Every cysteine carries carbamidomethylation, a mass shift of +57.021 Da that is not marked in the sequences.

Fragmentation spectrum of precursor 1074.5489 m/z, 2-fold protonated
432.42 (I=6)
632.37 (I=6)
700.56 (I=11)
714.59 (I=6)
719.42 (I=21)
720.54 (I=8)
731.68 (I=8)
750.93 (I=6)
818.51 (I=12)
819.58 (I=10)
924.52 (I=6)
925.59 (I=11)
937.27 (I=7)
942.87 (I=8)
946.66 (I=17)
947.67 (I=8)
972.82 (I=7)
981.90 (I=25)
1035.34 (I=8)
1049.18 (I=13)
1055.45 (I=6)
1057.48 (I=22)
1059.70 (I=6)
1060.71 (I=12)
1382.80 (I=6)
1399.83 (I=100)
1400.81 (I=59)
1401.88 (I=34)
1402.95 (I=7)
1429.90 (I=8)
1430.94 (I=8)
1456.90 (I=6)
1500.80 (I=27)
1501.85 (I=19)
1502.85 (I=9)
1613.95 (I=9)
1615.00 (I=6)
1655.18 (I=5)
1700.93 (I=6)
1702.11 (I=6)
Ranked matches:
1. SVNFSLTPNEIKVSAEGEAR: 99%
Modifications: none
Error: -1.2 ppm
Cleavages seen: 12 of 19
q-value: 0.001
Protein match: Microtubule-associated protein 1B (Map1b, P14873)
Protein positions: 1271-1290
Precursor neutral mass: 2147.083 Da
Order not fixed by the main ion series: S1-V2, P8-E10, A15-E16, G17-R20
Labelled peaks: y13 (1399.83) | y13 isotope (1400.81) | y14 (1500.80) | y18(2+) (981.90) | y7 (719.42) | y14 isotope (1501.85) | y9 (946.66) | y8 (818.51) | y13(2+) (700.56) | y15 (1613.95) | y7 isotope (720.54) | y9 isotope (947.67) | b13 (1429.90) | b13 isotope (1430.94) | y18-H2O(2+) (972.82) | y16 isotope (1702.11) | y4 (432.42) | y10 (1059.70) | y6 (632.37) | y16 (1700.93) | y14(2+) (750.93) | y17(2+) (924.52) | y15 isotope (1615.00) | y13-NH3 (1382.80)

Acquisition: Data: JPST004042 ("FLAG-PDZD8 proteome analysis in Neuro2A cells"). Origin (species): Mus musculus. Digestion protease: trypsin. MS used: LTQ Orbitrap. Expect fragment mass errors of up to 0.5 m/z.